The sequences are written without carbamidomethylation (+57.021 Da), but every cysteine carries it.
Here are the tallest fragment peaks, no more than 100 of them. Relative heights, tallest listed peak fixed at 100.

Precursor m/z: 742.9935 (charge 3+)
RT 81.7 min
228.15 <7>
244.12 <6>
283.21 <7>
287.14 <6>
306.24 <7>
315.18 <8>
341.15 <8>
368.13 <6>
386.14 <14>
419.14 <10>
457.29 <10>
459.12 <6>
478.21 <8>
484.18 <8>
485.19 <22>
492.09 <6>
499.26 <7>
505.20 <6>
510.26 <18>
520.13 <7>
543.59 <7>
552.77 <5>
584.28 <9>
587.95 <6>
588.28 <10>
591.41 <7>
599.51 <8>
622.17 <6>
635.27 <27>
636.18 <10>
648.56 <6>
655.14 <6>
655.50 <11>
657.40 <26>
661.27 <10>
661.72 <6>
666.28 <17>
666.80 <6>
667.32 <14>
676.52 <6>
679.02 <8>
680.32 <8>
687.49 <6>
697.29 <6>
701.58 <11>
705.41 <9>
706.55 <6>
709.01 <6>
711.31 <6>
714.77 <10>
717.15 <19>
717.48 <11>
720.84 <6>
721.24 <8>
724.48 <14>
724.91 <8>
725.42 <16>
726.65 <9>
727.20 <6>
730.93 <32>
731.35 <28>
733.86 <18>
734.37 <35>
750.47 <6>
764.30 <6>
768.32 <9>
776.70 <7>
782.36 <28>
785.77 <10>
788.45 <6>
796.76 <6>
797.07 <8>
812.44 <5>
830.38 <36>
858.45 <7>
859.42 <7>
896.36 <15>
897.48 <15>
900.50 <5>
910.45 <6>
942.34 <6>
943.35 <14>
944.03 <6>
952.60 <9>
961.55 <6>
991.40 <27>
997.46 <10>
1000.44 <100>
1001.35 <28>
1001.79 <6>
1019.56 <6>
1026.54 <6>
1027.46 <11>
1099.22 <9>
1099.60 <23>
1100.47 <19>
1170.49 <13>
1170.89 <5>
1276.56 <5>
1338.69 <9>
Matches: {"INPGQM(+15.99)SNEDQTNFDTLMR": "99%"}
Formula: C90H143N27O35S2
Calculated monoisotopic mass: 2225.9681 Da
Error: -4.2 ppm
Backbone bonds with an ion: 10 of 18
Organism: Prymnesium parvum
Neutral mass: 2225.959 Da
Residues whose order the peaks leave open: I1-N2, P3-Q5, S7-N8, E9-Q11, D15-T16, M18-R19
Assigned peaks:
228.15,b2
306.24,y2
419.14,y3
485.19,b9-H2O 2+
499.26,y8 2+
510.26,b5
635.27,y5
636.18,y5 M+1
657.40,b12-H2O 2+ or b6
666.28,b12 2+
764.30,y6-H2O
782.36,y6
785.77,y13 2+
830.38,a8
858.45,b8
896.36,y7
961.55,b17 2+
991.40,y17-H2O 2+
997.46,y8
1000.44,y17 2+

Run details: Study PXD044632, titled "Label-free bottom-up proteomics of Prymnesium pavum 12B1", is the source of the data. Source organism: Prymnesium parvum. Digestion of the proteins employed trypsin. Mass spectrometer: Orbitrap Fusion. Fragmentation method: CID. Fragment tolerance: 0.5 m/z.